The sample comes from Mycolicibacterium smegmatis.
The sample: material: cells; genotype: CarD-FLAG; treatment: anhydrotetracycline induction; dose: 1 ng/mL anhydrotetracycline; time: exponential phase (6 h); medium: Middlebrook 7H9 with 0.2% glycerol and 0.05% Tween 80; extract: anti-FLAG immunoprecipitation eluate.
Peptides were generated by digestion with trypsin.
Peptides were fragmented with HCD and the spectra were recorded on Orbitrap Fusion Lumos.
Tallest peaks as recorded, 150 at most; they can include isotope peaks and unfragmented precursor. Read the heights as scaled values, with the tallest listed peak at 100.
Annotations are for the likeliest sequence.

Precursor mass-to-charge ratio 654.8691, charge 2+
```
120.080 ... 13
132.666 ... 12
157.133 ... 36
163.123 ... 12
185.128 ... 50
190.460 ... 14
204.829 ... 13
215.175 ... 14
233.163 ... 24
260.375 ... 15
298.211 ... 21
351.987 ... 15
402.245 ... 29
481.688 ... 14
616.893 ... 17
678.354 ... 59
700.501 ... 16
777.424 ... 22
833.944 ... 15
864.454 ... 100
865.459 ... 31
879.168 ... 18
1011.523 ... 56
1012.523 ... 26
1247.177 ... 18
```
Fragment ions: 402.245 y4, 678.354 y6, 777.424 y7, 864.454 y8, 1011.523 y9, 185.128 b2, 298.211 b3, 157.133 a2, 120.080 imm(F), 865.459 y8 13C, 1012.523 y9 13C
Call: ALLFSVFEGGLR
P(correct): 99%
PTMs: none
Mass error: -0.1 ppm
Bond coverage: 6 of 11
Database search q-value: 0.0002
Taxon: Mycolicibacterium smegmatis
Observed mass: 1307.724 Da
Order taken from the database: A1-L2, F7-E8, G9-R12